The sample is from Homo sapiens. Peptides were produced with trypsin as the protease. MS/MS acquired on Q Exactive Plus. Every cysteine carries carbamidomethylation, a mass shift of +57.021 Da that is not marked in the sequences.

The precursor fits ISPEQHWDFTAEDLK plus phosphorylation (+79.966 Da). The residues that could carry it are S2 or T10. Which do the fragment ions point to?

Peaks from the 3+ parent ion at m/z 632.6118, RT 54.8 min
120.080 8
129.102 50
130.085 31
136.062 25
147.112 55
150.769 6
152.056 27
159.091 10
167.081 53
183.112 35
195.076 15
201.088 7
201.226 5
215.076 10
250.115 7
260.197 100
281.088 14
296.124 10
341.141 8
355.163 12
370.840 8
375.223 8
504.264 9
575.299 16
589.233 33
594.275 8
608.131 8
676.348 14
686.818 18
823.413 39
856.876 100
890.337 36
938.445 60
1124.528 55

With the modification on S2 there is a fit to y7 at 823.413, y8 at 938.445 and y9 at 1124.528; with it on T10 there is not. Result: site S2, IS(+79.97)PEQHWDFTAEDLK.

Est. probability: 99%
Peak assignments: {"147.112": "y1 +K", "260.197": "y2 +L", "375.223": "y3 +D", "504.264": "y4 +E", "575.299": "y5 +A", "676.348": "y6 +T", "823.413": "y7 +F", "938.445": "y8 +D", "1124.528": "y9 +W", "281.088": "b2 +IS(+79.97)", "129.102": "y1-H2O", "130.085": "y1-NH3", "686.818": "y11-NH3++", "183.112": "b2-H3PO4", "201.088": "AE internal", "355.163": "PEQ internal", "120.080": "imm. F", "159.091": "imm. W"}